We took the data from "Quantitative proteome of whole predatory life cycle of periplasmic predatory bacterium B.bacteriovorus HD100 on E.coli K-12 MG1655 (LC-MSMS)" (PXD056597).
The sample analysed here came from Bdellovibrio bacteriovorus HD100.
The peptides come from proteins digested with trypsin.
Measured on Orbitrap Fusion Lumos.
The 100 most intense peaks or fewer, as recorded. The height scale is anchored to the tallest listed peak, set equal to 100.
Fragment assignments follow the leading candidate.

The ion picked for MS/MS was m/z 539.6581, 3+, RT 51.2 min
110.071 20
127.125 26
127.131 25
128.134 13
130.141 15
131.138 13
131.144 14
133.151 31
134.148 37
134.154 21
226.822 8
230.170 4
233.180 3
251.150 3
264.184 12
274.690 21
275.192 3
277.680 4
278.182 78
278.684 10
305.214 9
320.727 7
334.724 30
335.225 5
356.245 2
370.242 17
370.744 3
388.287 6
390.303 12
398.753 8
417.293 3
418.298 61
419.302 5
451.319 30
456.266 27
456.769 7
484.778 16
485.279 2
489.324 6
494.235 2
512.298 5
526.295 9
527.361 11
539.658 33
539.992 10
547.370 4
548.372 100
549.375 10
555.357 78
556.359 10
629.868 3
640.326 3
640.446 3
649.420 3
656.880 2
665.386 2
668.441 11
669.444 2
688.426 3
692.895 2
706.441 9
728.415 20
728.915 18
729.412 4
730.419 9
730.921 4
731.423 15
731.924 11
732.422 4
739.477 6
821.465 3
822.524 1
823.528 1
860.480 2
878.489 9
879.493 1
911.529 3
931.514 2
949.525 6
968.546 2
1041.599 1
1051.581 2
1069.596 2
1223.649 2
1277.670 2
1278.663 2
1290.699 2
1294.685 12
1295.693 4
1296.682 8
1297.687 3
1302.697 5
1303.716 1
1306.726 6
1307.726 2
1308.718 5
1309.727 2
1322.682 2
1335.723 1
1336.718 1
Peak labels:
110.071	immonium H
127.125	reporter
127.131	reporter
128.134	reporter
130.141	reporter
131.138	reporter
131.144	reporter
133.151	reporter
134.148	reporter
134.154	reporter
251.150	internal HL
274.690	y2++
275.192	y2++ isotope
278.182	b2++
278.684	b2++ isotope
305.214	intact tag
334.724	b3++
335.225	b3++ isotope
370.242	b4++
370.744	b4++ isotope
390.303	a1+
398.753	b5++
418.298	b1+
419.302	b1+ isotope
451.319	y1+
456.266	b6++
456.769	b6++ isotope
484.778	b7++
485.279	b7++ isotope
526.295	b8-H2O++
527.361	a2+
539.658	precursor+++
539.992	precursor+++ isotope
548.372	y2+
549.375	y2+ isotope
555.357	b2+
556.359	b2+ isotope
640.446	a3+
649.420	y3+
668.441	b3+
669.444	b3+ isotope
688.426	y4-H2O+
706.441	y4+
739.477	b4+
821.465	y5+
860.480	y6-H2O+
878.489	y6+
879.493	y6+ isotope
911.529	b6+
931.514	y7-H2O+
949.525	y7+
968.546	b7+
1041.599	a8+
1051.581	b8-H2O+
1069.596	b8+
Peptide call: [TMTpro]-IHLAGDGTPK[TMTpro]
ID confidence: 99%
Modified residues: a TMTpro tag on the N-terminus and a TMTpro tag on K10 | Formula: C60[13C]14H123N15[15N]4O20 | Share of listed intensity explained: 80% | Backbone bonds with an ion: 9 of 9 | From protein: PLD phosphodiesterase domain-containing protein (Bd1257, Q6MNJ6) | Measured neutral mass: 1615.952 Da | Order not fixed by the main ion series: none